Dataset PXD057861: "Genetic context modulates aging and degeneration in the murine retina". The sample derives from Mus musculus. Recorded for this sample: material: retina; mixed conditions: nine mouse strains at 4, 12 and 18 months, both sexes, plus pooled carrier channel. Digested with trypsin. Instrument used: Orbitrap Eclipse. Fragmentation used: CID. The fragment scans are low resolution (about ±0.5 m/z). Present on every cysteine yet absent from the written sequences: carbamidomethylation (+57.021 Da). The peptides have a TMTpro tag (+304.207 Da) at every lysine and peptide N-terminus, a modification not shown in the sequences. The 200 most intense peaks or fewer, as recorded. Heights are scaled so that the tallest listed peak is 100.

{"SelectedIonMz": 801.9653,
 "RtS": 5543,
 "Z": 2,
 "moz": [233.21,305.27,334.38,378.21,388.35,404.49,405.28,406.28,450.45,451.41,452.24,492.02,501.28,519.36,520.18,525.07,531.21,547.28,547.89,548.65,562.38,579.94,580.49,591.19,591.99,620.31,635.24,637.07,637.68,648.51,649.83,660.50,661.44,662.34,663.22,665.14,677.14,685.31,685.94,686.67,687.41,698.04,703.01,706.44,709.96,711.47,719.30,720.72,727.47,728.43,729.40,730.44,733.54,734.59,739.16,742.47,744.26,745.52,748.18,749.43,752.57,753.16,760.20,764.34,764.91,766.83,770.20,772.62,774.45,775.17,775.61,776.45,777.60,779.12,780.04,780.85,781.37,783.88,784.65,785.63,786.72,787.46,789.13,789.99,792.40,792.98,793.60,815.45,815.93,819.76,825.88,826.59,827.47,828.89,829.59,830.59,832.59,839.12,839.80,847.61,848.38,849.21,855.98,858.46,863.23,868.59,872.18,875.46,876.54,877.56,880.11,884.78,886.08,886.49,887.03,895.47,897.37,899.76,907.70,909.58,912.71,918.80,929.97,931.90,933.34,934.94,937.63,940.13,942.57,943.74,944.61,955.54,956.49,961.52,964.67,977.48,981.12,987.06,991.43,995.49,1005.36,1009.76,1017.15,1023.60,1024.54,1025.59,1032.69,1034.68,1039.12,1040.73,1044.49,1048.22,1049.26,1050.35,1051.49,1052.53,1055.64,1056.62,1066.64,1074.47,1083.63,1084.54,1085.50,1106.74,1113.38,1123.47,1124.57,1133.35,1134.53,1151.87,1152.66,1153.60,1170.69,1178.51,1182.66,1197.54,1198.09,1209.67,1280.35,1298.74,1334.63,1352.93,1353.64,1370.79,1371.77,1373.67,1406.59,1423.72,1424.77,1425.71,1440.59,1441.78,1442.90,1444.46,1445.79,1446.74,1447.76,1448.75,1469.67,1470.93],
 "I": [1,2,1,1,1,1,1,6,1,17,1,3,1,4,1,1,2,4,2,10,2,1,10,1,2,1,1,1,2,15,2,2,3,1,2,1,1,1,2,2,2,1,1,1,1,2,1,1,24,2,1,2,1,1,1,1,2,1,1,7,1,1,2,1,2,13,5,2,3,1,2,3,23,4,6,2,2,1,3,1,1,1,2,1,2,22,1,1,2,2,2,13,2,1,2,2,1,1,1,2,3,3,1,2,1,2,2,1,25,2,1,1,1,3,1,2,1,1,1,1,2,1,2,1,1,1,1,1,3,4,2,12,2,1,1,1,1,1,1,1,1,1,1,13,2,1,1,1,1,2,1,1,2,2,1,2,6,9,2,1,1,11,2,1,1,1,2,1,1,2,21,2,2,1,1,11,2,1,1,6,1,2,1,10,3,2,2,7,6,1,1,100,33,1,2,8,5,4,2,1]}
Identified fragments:
451.41: y1
580.49: y2
727.47: y3
826.59: y4
955.54: y5
1084.54: y6
1197.54: y7
406.28: b1
519.36: b2
648.51: b3
777.60: b4
876.54: b5
1023.60: b6
1152.66: b7
749.43: a4
792.98: precursor-H2O++
452.24: y1 13C
520.18: b2 13C
728.43: y3 13C
827.47: y4 13C
877.56: b5 13C
956.49: y5 13C
1024.54: b6 13C
1085.50: y6 13C
1153.60: b7 13C
Match: TLEEVFEK (0.99)
Modified residues: only the fixed ones
Error: -0.1 ppm
Intensity explained: 35%
Bonds covered: 7 of 7
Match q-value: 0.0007
Protein's organism: Mus musculus
Measured neutral mass: 1601.916 Da
Cleavage: one end was not made by the enzyme
Residues the ladder does not order: none